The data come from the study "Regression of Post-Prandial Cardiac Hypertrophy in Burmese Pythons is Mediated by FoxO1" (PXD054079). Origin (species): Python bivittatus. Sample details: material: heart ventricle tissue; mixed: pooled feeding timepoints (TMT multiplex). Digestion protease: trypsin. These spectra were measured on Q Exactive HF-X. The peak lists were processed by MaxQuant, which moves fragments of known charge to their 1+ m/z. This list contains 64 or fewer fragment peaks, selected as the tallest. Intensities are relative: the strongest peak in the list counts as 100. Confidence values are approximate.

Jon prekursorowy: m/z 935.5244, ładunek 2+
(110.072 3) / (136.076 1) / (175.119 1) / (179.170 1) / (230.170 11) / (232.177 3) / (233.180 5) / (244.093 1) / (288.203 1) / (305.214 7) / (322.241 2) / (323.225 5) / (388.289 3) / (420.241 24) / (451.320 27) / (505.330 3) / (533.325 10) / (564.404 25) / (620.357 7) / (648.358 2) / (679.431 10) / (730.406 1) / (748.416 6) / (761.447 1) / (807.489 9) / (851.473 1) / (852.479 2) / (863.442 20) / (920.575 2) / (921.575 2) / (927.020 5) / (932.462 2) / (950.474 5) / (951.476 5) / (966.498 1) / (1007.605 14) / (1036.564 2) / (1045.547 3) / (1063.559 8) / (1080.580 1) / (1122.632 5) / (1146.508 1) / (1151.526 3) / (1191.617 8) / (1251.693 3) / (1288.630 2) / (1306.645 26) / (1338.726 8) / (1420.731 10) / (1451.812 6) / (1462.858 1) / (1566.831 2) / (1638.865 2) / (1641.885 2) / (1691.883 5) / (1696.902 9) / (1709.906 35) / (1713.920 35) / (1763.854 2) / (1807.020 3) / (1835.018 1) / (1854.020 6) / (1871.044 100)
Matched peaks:
y1 451.320
y2 564.404
y3 679.431
y4 807.489
y5 920.575
y6 1007.605
y7 1122.632
b1 420.241
b2 533.325
b3 620.357
b4 748.416
b5 863.442
b6 950.474
b7 1063.559
b8 1191.617
b9 1306.645
b4-H2O 730.406
b6-H2O 932.462
b7-H2O 1045.547
b9-H2O 1288.630
a2 505.330
internal-QD 244.093
whole tag 305.214
y5 iso1 921.575
b6 iso1 951.476
Proposed sequence: [TMTpro]-DISQDSLQDIK[TMTpro]
Match confidence: almost certain
Error: +0.1 ppm; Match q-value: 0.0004; Source protein: RBR-type E3 ubiquitin transferase (ARIH1, A0A9F2WG67); Stretches of unproven order: none